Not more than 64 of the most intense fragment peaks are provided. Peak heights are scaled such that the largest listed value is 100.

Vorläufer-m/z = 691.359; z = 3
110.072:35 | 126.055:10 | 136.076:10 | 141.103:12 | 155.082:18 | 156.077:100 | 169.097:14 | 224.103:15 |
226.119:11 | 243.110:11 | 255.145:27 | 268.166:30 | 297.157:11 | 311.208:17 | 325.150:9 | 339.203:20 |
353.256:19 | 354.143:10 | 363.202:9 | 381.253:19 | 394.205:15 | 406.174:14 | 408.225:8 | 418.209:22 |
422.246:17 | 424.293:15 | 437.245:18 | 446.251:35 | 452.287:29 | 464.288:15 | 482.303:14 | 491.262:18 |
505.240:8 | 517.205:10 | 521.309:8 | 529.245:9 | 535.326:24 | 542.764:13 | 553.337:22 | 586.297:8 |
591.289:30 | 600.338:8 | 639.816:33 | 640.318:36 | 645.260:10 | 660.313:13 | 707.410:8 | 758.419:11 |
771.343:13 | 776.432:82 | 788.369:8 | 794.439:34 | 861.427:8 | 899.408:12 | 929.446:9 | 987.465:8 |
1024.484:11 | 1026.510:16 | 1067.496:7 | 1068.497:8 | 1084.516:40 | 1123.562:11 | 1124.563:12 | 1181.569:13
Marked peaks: 156.077 (y1+) | 255.145 (y2+) | 418.209 (y3+) | 660.313 (y5+) | 788.369 (y6+) | 987.465 (y8+) | 1084.516 (y9+) | 542.764 (y9++) | 1181.569 (y10+) | 591.289 (y10++) | 639.816 (y11++) | 169.097 (b2+) | 226.119 (b3+) | 339.203 (b4+) | 452.287 (b5+) | 553.337 (b6+) | 707.410 (b8+) | 794.439 (b9+) | 529.245 (y4-NH3+) | 771.343 (y6-NH3+) | 899.408 (y7-NH3+) | 1067.496 (y9-NH3+) | 535.326 (b6-H2O+) | 776.432 (b9-H2O+) | 141.103 (a2+) | 311.208 (a4+) | 424.293 (a5+) | 155.082 (int PG) | 243.110 (int QN) | 268.166 (int PGL) | 297.157 (int PAQ) | 363.202 (int PPPA) | 394.205 (int PPAQ) | 406.174 (int NQY) | 491.262 (int PPPAQ) | 505.240 (int NQYV) | 110.072 (immonium H) | 136.076 (immonium Y) | 640.318 (y11++ M+1) | 1068.497 (y9-NH3+ M+1)
Call: APGLITPGSPPPAQQNQYVH
Confidence: 99%
PTMs: none
Elemental formula: C93H142N26O28
Calculated monoisotopic mass: 2071.0487 Da
Bonds covered: 15 of 19
Source protein: Ataxin-1 (ATXN1, P54253)
Residues: 230-249
Species: Homo sapiens
Neutral mass: 2071.055 Da
Residues the ladder does not order: A1-P2, P7-G8, A13-Q14, N16-Q17

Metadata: Sample source (organism): Homo sapiens. For these spectra the fragmentation method was HCD.